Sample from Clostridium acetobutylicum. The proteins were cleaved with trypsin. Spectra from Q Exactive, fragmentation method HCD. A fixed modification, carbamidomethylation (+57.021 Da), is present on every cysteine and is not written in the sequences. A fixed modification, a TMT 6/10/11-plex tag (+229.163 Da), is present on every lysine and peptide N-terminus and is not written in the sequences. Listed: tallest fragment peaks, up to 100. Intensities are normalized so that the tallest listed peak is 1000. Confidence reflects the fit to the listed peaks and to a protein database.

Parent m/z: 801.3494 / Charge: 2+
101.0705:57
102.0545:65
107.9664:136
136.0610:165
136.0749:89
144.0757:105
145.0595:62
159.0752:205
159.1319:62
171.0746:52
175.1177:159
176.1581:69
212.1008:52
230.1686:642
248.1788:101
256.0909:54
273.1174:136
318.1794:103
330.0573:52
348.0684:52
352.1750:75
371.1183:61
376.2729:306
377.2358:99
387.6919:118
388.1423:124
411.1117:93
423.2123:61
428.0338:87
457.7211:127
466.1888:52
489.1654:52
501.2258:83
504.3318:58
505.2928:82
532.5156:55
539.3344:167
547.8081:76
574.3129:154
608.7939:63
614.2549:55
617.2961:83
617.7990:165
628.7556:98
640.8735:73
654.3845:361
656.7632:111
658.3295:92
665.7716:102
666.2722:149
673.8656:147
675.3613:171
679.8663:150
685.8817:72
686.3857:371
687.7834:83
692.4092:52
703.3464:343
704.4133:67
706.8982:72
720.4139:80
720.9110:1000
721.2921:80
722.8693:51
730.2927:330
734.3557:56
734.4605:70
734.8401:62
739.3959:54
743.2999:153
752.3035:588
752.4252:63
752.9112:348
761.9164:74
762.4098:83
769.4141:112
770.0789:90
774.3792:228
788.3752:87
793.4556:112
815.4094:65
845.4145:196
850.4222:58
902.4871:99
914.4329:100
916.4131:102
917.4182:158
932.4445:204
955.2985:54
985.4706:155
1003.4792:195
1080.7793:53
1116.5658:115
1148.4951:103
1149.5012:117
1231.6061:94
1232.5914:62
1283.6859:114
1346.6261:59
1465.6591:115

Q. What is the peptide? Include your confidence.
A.
  SEQEAASALDNT(ph)G	0.99

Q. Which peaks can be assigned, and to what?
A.
* 101.07 = imm. Q
* 102.05 = imm. E
* 159.08 = y2-98
* 230.17 = intact tag
* 273.12 = y3-98
* 388.14 = y4-98
* 501.23 = y5-98
* 703.35 = b4
* 774.38 = b5
* 845.41 = b6
* 914.43 = b7-18
* 932.44 = b7
* 985.47 = b8-18
* 1003.48 = b8
* 1116.57 = b9
* 1231.61 = b10

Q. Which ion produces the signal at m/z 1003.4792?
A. m/z: 1003.4792 | Ion: b8 | Description: the first 8 residues (SEQEAASA), charge 1+